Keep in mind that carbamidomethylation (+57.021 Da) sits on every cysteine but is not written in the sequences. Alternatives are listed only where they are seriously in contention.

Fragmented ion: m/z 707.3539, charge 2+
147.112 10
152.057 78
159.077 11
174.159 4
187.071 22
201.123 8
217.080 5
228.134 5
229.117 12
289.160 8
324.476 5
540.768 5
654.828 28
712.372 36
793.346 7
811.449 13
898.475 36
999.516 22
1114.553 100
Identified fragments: 289.160 is y2 +NR, 712.372 is y5 +FYL, 811.449 is y6 +V, 898.475 is y7 +S, 999.516 is y8 +T, 1114.553 is y9 +D, 187.071 is b2 +DA, 159.077 is a2, 201.123 is internal ID-CO, 217.080 is internal DT, 228.134 is internal LN, 229.117 is internal ID
Best match: DAIDTSVFYLNR
ID confidence: secure
PTMs: none
Elemental formula: C63H96N16O21
Precursor mass error: -0.2 ppm
Bond coverage: 7 of 11
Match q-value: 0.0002
Protein: C-CAP/cofactor C-like domain-containing protein (cas-2, O02096)
Organism: Caenorhabditis elegans
Neutral mass: 1412.693 Da
Residues whose order the peaks leave open: D1-A2, F8-L10, N11-R12

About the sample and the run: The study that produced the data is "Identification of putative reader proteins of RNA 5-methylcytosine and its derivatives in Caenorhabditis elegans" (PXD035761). This one is from Caenorhabditis elegans. The sample: material: whole worm lysate, RNA bait pulldown; time: gravid adult; medium: NGM plates with E. coli HB101. The sample was digested using trypsin. The spectra were recorded on Q Exactive. Note that fragments of known charge are reported as if singly charged.